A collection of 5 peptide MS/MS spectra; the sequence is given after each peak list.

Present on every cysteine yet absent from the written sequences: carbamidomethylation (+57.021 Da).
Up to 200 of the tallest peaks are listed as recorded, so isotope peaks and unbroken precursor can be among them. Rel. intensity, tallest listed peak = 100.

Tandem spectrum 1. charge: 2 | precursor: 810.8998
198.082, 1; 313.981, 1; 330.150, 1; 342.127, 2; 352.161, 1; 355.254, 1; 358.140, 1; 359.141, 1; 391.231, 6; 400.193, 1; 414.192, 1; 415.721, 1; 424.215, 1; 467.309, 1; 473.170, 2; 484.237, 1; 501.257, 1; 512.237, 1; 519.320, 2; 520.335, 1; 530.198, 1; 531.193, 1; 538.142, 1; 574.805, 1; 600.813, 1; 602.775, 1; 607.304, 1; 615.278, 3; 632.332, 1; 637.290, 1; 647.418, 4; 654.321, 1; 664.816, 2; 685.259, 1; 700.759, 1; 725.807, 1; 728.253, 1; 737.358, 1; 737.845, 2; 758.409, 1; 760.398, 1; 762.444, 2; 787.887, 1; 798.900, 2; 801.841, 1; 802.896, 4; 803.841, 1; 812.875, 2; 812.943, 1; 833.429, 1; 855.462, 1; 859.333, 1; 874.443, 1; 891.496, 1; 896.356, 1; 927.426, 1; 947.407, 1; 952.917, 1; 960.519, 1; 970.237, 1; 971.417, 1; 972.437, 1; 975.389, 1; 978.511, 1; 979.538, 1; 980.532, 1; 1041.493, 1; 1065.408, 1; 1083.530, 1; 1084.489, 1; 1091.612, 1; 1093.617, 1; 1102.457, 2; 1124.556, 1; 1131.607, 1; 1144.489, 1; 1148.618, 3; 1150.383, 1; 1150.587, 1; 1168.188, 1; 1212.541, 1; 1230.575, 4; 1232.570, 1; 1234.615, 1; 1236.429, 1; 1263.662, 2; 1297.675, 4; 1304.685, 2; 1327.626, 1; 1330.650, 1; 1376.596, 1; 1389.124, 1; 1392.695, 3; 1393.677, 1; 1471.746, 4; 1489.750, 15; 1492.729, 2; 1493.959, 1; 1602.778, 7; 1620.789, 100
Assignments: 391.231 -> y3; 519.320 -> y4; 647.418 -> y5; 762.444 -> y6; 891.496 -> y7; 978.511 -> y8; 1091.612 -> y9; 1148.618 -> y10; 574.805 -> y10++; 1263.662 -> y11; 632.332 -> y11++; 1392.695 -> y12; 1489.750 -> y13; 358.140 -> b3; 473.170 -> b4; 530.198 -> b5; 859.333 -> b8; 1102.457 -> b10; 1230.575 -> b11; 1327.626 -> b12; 737.845 -> b13++; 960.519 -> y8-H2O; 1131.607 -> y10-NH3; 1471.746 -> y13-H2O; 1212.541 -> b11-H2O; 330.150 -> a3; 1620.789 -> precursor; 342.127 -> int. PED
ID: MPEDGLSEDKKPFK - confident
Mods: none; Mass error: -0.9 ppm; Share of listed intensity explained: 69%

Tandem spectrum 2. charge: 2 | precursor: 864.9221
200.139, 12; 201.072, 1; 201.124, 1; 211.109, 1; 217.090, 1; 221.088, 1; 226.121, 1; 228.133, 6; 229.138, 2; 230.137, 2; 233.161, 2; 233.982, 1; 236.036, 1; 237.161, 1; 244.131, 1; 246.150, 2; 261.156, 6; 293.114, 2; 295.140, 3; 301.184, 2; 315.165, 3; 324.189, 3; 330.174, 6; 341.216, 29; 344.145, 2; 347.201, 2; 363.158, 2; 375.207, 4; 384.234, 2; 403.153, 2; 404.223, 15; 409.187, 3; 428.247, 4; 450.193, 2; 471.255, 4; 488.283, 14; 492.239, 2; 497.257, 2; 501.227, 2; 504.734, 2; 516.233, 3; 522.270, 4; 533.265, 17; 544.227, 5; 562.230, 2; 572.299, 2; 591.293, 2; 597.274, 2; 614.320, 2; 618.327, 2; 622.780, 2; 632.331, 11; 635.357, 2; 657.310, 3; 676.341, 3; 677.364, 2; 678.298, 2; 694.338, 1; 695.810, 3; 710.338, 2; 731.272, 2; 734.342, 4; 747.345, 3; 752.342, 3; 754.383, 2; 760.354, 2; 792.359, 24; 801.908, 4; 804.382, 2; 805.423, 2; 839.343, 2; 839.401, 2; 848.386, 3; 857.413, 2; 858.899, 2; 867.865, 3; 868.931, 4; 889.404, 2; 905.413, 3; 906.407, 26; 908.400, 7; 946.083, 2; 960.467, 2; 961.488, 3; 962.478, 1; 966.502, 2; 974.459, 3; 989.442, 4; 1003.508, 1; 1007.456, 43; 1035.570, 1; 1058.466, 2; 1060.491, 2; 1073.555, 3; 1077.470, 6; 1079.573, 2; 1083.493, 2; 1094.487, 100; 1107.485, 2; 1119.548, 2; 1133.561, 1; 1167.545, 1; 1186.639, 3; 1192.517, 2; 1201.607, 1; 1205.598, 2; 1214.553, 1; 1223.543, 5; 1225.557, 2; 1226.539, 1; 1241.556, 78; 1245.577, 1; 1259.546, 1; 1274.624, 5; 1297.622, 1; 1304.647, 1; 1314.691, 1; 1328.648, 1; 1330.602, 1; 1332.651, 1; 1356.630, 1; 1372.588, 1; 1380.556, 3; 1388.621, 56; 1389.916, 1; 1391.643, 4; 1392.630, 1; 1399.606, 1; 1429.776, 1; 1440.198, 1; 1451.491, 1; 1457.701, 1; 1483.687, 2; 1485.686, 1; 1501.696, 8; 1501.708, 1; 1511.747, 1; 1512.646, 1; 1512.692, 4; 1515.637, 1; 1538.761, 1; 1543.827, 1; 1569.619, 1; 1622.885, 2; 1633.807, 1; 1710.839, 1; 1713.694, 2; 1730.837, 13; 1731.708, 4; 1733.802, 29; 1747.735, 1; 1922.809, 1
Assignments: 246.150 -> y2; 347.201 -> y3; 404.223 -> y4; 533.265 -> y5; 632.331 -> y6; 792.359 -> y7; 906.407 -> y8; 1007.456 -> y9; 1094.487 -> y10; 1241.556 -> y11; 1388.621 -> y12; 1501.696 -> y13; 228.133 -> b2; 341.216 -> b3; 488.283 -> b4; 635.357 -> b5; 1483.687 -> b13; 330.174 -> y3-NH3; 516.233 -> y5-NH3; 614.320 -> y6-H2O; 989.442 -> y9-H2O; 1077.470 -> y10-NH3; 1223.543 -> y11-H2O; 211.109 -> b2-NH3; 324.189 -> b3-NH3; 471.255 -> b4-NH3; 618.327 -> b5-NH3; 805.423 -> b7-H2O; 200.139 -> a2; 295.140 -> int. FF; 450.193 -> int. FSTN; 229.138 -> b2 isotope
ID: NIIFFSTNCVEGTAR - confident
Mods: only the fixed ones; Mass error: -0.3 ppm; Share of listed intensity explained: 64%

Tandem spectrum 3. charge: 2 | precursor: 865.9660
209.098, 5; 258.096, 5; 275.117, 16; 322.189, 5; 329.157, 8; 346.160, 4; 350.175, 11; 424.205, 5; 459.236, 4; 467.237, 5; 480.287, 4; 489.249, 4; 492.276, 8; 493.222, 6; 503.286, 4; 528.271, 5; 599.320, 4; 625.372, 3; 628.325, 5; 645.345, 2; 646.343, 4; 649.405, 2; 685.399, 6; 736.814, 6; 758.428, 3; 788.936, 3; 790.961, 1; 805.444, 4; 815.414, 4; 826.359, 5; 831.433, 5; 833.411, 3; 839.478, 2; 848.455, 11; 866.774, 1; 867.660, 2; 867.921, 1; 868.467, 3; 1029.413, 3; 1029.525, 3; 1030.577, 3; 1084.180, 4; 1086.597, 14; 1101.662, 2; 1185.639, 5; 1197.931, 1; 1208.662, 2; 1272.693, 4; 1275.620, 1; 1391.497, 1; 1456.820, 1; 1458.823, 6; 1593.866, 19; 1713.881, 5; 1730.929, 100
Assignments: 1086.597 -> y10; 1185.639 -> y11; 1272.693 -> y12; 1456.820 -> y14; 1593.866 -> y15; 346.160 -> b3; 459.236 -> b4; 645.345 -> b6; 685.399 -> y6-H2O; 628.325 -> y12-NH3++; 788.936 -> y15-NH3++; 528.271 -> b5-H2O; 1730.929 -> precursor
ID: HHALSVGPQTTTLNVR - probable
Mods: none; Mass error: -2.8 ppm; Share of listed intensity explained: 49%

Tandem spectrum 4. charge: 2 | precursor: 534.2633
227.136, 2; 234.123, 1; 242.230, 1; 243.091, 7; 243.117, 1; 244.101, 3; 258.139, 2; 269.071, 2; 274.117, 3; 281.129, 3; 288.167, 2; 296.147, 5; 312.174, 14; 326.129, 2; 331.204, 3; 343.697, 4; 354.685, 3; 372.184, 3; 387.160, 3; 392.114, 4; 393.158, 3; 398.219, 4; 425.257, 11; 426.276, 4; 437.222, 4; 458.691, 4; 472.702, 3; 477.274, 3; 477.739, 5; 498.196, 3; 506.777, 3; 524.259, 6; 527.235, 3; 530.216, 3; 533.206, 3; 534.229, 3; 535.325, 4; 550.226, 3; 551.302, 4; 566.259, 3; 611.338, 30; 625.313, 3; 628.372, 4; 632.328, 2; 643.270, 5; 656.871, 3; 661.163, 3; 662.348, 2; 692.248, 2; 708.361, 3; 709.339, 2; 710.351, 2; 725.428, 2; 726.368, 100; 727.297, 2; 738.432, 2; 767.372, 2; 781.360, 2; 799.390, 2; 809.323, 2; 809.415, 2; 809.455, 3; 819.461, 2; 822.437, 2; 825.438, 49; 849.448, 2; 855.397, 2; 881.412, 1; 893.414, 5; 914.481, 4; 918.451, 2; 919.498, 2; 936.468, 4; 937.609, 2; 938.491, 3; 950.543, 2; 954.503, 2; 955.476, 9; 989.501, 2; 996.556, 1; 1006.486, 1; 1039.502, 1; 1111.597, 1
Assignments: 312.174 -> y2; 425.257 -> y3; 611.338 -> y4; 726.368 -> y5; 825.438 -> y6; 477.739 -> y7++; 643.270 -> b5; 893.414 -> b7; 708.361 -> y5-H2O; 709.339 -> y5-NH3; 354.685 -> y5-H2O++; 936.468 -> y7-H2O
ID: (ac)-AEVDWIHR - confident
Mods: acetylation on the N-terminus; Mass error: -7.1 ppm; Share of listed intensity explained: 54%

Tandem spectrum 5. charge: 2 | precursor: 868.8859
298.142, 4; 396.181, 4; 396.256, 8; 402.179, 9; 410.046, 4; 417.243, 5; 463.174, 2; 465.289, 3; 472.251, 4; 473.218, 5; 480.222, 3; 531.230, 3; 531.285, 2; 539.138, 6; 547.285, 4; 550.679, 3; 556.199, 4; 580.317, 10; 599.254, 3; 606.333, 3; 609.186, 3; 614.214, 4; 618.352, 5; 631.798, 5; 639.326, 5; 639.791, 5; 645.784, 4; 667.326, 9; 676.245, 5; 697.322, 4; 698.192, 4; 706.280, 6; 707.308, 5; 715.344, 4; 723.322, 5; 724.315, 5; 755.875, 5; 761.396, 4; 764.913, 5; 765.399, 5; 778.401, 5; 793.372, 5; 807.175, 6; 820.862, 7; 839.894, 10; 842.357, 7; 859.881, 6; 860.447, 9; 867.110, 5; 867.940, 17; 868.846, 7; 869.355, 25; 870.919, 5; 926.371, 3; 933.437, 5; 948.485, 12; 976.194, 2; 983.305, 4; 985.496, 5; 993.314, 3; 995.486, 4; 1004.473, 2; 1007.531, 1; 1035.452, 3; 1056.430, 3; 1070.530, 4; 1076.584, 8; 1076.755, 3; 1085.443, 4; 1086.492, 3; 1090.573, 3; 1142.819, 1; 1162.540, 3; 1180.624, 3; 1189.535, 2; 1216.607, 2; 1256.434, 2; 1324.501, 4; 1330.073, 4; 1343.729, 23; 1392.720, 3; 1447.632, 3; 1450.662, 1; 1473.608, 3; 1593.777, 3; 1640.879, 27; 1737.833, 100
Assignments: 417.243 -> y3; 933.437 -> y7; 1004.473 -> y8; 402.179 -> b3; 531.230 -> b4; 723.322 -> y12-H2O++; 859.881 -> precursor-H2O++
ID: CLQEDSAVQCEELR - probable
Mods: only the fixed ones; Mass error: +3.9 ppm; Share of listed intensity explained: 6%

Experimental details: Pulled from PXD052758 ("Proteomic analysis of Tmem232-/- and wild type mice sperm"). organism=Mus musculus. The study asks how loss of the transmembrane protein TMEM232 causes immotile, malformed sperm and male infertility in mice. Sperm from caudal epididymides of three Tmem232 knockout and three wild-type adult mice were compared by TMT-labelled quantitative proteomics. The digestion used trypsin. Mass spectrometer: timsTOF Pro. Processing: isotope clusters collapsed and converted to charge 1; other peaks left as measured.